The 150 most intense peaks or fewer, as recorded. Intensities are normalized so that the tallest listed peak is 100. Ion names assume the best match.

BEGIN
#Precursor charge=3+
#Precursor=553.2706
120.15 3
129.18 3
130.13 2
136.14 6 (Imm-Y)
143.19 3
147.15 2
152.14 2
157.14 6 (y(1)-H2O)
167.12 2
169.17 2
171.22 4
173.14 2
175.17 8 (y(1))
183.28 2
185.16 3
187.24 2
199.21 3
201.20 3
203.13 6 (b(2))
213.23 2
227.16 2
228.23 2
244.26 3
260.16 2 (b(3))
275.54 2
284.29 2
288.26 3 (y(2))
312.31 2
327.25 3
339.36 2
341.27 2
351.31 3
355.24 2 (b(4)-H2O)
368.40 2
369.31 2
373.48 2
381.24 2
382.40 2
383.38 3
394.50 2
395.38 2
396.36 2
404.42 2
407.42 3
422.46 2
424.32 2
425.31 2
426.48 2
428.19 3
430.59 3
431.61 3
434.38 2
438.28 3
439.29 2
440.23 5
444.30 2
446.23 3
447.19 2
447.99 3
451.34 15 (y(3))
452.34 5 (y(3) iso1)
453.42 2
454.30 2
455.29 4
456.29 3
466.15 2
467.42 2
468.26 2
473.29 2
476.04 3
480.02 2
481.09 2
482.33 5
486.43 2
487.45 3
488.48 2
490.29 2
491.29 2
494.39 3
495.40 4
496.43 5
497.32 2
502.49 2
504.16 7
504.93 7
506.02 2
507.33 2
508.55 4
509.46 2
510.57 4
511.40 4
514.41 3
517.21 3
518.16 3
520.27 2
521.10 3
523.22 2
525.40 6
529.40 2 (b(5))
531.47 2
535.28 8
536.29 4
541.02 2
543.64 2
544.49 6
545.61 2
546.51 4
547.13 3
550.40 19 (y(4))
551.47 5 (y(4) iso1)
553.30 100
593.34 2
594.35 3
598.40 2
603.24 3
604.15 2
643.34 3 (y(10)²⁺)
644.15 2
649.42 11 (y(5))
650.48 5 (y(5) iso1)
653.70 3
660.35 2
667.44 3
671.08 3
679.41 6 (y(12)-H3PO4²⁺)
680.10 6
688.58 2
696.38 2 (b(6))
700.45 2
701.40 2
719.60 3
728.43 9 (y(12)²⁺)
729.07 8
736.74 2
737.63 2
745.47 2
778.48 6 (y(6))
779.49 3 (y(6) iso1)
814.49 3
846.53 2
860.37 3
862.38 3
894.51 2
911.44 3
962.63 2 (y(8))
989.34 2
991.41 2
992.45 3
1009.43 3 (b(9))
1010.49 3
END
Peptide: SDGLRS(+79.97)PSEVVYLR
ID confidence: good, 95%
Mods: phosphorylation on S6 | Matched intensity: 22% | Bonds covered: 11 of 13 | From protein: Metal transporter CNNM1 (CNNM1, Q9NRU3) | Organism: Homo sapiens | Observed mass: 1656.790 Da

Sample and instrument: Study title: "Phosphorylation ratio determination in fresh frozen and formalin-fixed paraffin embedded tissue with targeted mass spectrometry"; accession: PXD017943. Source organism: Homo sapiens. Conditions of this sample: material: fresh frozen brain tissue; clinical group: normal brain. Run on Orbitrap Fusion Lumos. The fragment scans are low resolution (about ±0.5 m/z).